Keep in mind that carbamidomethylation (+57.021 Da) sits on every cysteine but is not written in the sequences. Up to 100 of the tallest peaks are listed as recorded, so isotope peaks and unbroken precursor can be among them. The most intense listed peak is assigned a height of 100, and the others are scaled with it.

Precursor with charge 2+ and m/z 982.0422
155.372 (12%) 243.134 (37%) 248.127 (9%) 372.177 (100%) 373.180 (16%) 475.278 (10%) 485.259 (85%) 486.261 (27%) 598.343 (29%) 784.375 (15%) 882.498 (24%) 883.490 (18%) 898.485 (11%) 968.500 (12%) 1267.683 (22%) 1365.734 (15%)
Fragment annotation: 372.177 -> b3, 485.259 -> b4, 243.134 -> b2, 598.343 -> b5, 486.261 -> b4+i, 882.498 -> b8, 373.180 -> b3+i, 1365.734 -> y13, 784.375 -> y7, 968.500 -> y9
Possible identities: {"(fo)-TLELLVNAIAINSAYTTK": "40%", "other": "60%"}

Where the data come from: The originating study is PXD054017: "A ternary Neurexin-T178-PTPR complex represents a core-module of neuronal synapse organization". Organisms in this study: Mus musculus and Rattus norvegicus. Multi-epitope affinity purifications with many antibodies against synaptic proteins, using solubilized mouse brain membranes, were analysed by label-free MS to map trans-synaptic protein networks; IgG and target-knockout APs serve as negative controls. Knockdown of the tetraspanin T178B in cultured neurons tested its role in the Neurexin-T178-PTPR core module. Conditions of this sample: genotype: T178B knockdown (shRNA); treatment: affinity purification with anti-PTPRS; method: Q Exactive HF-X, HCD top25. Cleavage enzyme: trypsin.